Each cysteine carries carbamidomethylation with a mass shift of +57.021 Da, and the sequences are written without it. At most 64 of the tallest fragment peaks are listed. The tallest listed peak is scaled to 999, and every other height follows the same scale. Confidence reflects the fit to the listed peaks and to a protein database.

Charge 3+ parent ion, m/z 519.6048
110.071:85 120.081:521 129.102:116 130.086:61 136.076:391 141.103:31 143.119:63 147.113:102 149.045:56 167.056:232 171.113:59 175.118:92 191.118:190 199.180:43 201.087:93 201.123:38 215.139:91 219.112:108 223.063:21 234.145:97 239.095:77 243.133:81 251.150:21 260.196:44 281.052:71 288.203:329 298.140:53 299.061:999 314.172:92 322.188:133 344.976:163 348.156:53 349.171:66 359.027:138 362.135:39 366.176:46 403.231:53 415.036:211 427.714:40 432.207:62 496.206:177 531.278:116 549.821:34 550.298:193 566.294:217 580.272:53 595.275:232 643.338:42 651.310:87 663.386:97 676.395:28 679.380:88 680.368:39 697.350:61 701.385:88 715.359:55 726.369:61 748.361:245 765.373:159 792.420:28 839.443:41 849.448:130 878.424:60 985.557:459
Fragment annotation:
147.113 → y1 +K
234.145 → y2 +S
349.171 → y3 +D
496.206 → y4 +M(ox)
595.275 → y5 +V
298.140 → y5 2+
765.373 → y7 +GL
322.188 → b3 +LAH
550.298 → b5 +LD
663.386 → b6 +L
792.420 → b7 +E
849.448 → b8 +G
129.102 → y1-H2O
130.086 → y1-NH3
432.207 → y4-CH4SO
531.278 → y5-CH4SO
701.385 → y7-CH4SO
748.361 → y7-NH3
362.135 → internal-VM(ox)D
366.176 → internal-HLD
110.071 → Imm-H
Ranking:
1) LAHLDLEGLVM(ox)DSK (very strong, 99%)
PTMs: oxidation on M11
Formula: C67H113N17O23S
Mass error: +0.6 ppm
Share of listed intensity explained: 29%
Bonds covered: 10 of 13
From protein: Argininosuccinate synthase (SMACR_05724, A0A8S9A3T6)
Position in protein: 295-308
Species: Sordaria macrospora
Residues the ladder does not order: L1-H3, L4-D5

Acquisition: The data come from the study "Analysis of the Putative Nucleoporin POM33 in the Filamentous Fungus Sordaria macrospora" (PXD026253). Sample: Sordaria macrospora. Experimental condition: material: mycelium; medium: biomalt maize medium (BMM), liquid; time: 3 days growth; extract: anti-TagRFP-T pulldown, in-gel tryptic digest. The digestion used trypsin. Instrument | Q Exactive HF. The peak lists were processed by MaxQuant, which moves fragments of known charge to their 1+ m/z.